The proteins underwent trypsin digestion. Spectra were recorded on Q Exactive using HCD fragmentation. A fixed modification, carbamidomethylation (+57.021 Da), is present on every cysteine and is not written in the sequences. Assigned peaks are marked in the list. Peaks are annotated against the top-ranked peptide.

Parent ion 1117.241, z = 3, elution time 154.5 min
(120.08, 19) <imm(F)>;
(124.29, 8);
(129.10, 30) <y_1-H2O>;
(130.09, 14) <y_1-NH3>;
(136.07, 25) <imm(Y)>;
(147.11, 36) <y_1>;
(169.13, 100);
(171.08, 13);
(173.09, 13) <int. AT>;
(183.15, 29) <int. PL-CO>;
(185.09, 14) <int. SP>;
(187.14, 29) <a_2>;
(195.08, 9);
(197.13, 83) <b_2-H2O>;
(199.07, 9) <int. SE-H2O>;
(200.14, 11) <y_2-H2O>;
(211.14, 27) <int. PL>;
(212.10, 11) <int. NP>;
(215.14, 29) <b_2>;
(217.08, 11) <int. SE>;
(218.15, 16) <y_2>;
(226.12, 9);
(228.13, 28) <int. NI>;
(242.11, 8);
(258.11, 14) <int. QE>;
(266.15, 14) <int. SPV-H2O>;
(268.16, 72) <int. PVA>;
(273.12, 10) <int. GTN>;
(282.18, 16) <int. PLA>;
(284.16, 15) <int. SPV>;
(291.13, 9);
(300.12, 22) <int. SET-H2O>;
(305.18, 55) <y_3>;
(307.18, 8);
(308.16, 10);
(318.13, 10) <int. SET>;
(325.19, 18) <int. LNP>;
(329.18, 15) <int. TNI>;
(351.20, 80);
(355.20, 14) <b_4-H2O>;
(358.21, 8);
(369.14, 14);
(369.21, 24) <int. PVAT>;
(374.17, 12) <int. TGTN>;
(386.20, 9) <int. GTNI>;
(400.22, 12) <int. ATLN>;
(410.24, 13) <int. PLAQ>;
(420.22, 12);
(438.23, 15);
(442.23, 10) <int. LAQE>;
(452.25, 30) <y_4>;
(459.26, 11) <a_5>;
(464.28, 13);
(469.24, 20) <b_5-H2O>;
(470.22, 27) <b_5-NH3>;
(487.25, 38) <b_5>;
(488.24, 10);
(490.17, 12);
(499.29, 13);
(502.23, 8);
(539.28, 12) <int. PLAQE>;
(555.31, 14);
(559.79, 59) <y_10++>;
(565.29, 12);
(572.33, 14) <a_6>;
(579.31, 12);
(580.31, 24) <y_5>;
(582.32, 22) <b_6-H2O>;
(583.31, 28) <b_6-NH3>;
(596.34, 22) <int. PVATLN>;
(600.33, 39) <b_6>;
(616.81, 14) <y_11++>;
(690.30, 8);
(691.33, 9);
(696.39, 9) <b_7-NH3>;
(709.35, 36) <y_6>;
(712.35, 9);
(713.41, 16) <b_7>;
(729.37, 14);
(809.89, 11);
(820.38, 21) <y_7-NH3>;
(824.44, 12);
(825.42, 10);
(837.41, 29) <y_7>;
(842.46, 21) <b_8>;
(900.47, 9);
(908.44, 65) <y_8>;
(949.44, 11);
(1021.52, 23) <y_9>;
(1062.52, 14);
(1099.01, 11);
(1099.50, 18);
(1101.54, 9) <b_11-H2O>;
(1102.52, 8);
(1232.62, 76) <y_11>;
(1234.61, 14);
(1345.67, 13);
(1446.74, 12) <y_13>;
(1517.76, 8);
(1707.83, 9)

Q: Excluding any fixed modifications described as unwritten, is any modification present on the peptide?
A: No reportable modification.

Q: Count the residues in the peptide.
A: It has 32 residues.

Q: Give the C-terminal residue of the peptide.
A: Lysine (K).

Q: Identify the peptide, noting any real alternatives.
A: ITGTNILEGYGLSETSPVATLNPLAQEQFSAK
Probability correct: 0.99

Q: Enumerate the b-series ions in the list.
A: b2, b5, b6, b7 and b8.

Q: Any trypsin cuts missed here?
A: No.

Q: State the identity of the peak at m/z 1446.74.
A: Ion y_13 is the peak at m/z 1446.74: the last 13 residues (TLNPLAQEQFSAK), charge 1+.

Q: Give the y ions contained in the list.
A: y1, y2, y3, y4, y5, y6, y7, y8, y9, y10, y11 and y13.